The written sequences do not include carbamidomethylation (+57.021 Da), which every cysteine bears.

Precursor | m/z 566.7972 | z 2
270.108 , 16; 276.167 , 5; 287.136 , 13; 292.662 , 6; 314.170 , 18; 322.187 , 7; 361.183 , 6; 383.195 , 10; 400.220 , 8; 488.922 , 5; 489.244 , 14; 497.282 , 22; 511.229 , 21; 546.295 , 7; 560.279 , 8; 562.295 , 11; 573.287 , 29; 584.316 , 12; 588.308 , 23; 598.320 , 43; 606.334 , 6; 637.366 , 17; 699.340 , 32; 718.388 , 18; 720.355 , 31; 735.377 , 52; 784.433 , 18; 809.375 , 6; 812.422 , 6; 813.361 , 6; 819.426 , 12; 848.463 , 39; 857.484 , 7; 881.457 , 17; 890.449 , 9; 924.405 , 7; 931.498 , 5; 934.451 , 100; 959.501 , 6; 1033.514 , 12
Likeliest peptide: VVDVFPAEEK [0.99]
PTMs: none
Formula: C52H81N11O17
Mass error: -1.2 ppm
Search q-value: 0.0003
Source protein: Type IV pilus retractation ATPase PilT (pilT, P24559)
Residues: 240-249
Labelled peaks: y5 = 573.287; y6 = 720.355; y7 = 819.426; y8 = 934.451; y9 = 1033.514; b3 = 314.170

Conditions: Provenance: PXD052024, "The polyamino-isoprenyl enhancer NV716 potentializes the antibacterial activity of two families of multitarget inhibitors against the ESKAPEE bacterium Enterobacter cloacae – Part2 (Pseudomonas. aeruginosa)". The analysed material came from Pseudomonas aeruginosa BWHPSA046. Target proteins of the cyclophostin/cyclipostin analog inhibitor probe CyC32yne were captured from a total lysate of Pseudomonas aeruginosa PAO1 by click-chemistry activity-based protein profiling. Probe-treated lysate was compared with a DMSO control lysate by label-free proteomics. Sample conditions: strain: PAO1; material: total cell lysate; extract: streptavidin enrichment of desthiobiotin-clicked proteins. Peptides were produced with trypsin as the protease. What were the spectra measured on? Q Exactive Plus. The peak lists were processed by MaxQuant, which moves fragments of known charge to their 1+ m/z.